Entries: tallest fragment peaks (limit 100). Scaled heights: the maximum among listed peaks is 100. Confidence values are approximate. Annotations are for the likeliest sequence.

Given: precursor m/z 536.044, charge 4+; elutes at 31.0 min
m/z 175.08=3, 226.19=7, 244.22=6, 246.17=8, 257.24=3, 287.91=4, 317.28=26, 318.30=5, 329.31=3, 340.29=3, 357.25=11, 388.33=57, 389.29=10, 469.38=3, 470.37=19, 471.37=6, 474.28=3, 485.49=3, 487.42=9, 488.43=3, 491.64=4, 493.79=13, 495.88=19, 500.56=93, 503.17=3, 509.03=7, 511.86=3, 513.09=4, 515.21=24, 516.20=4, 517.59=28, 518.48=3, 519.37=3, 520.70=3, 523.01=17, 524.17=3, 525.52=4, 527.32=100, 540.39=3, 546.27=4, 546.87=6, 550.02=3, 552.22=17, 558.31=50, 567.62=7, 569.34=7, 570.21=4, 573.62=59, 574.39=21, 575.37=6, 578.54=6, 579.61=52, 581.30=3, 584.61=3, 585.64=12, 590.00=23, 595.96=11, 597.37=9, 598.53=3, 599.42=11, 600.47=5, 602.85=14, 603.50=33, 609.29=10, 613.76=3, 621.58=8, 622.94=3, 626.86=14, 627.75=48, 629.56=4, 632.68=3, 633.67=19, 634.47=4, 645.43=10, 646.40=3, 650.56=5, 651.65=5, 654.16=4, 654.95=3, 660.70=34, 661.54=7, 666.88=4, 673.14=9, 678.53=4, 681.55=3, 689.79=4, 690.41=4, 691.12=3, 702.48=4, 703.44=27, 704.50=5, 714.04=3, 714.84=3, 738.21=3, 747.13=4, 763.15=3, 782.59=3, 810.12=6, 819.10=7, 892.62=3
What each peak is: y(2) (246.17), y(3) (317.28), b(4) (357.25), y(4) (388.33), y(4) iso1 (389.29), b(5) (470.37), b(5) iso1 (471.37), y(5) (487.42), y(5) iso1 (488.43), y(11) 2+ (493.79), b(6) (599.42), b(6) iso1 (600.47), y(7) (645.43), y(7) iso1 (646.40), y(15) 2+ (673.14)
Rank 1: GSVIIEPTSGNTGIGLASVAAAR [confident]
Mods: none
Theoretical neutral mass: 2140.1488 Da
Matched intensity: 17%
Bond coverage: 10 of 22
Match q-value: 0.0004
Stretches of unproven order: G1-I4, P7-T8, S9-T12, G13-L16, A17-S18, A22-R23

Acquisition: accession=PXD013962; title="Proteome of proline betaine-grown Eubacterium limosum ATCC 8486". Derived from Eubacterium limosum. The sample: strain: ATCC 8486; material: cells; medium: defined medium with 50 mM proline betaine; treatment: growth substrate proline betaine. The digestion used trypsin. Analysis was carried out on Orbitrap Fusion. Fragment m/z values are accurate only to about 0.5.